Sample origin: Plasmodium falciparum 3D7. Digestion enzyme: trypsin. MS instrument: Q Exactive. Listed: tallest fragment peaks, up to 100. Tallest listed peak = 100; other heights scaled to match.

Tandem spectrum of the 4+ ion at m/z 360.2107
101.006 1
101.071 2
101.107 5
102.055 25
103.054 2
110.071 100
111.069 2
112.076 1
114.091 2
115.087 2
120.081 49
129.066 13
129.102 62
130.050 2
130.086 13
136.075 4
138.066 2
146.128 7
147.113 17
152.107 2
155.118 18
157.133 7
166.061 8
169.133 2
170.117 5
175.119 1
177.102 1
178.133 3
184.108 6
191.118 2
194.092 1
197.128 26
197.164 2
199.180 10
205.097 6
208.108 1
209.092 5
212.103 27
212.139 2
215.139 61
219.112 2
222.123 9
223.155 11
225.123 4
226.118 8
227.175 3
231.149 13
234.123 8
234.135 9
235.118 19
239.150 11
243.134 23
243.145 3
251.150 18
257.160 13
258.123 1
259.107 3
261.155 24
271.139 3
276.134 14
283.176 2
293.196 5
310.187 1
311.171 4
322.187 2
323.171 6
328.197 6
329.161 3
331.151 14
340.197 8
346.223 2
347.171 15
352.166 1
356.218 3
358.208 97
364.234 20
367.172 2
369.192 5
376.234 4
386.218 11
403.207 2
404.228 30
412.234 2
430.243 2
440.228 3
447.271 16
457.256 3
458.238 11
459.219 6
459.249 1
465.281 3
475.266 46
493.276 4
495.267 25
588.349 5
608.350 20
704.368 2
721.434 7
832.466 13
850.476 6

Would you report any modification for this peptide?
No.

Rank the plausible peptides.
KQFALEILHPNK (high)

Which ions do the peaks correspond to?
imm Q at 101.071, a1 at 101.107, imm E at 102.055, imm H at 110.071, b2-H2O^2 at 120.081, y1-H2O at 129.102, y1-NH3 at 130.086, y1 at 147.113, int. PN-CO at 184.108, int. FA-CO at 191.118, int. IL-CO at 199.180, int. PN at 212.103, int. LE-CO at 215.139, int. FA at 219.112, int. LH-CO at 223.155, int. LE-H2O at 225.123, int. IL at 227.175, int. HP at 235.118, b2-H2O at 239.150, int. LE at 243.134, y2-H2O at 243.145, int. LH at 251.150, b2 at 257.160, y2 at 261.155, int. QF at 276.134, y3-H2O at 340.197, int. QFA at 347.171, int. LEI at 356.218, y3 at 358.208, int. ILH at 364.234, a3 at 376.234, b3-H2O at 386.218, b3 at 404.228, a4 at 447.271, b4-H2O at 457.256, b4-NH3 at 458.238, b4 at 475.266, int. EILH at 493.276, y4 at 495.267, b5 at 588.349, y5 at 608.350, y6 at 721.434, y7-H2O at 832.466, y7 at 850.476

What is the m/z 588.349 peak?
m/z 588.349 = b5; the first 5 residues (KQFAL), charge 1+.

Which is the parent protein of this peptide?
40S ribosomal protein S24 (PF3D7_0519400, Q8I3R6), residues 21 to 32.

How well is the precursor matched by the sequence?
Theoretical m/z = 360.2108, thus error = -0.2 ppm.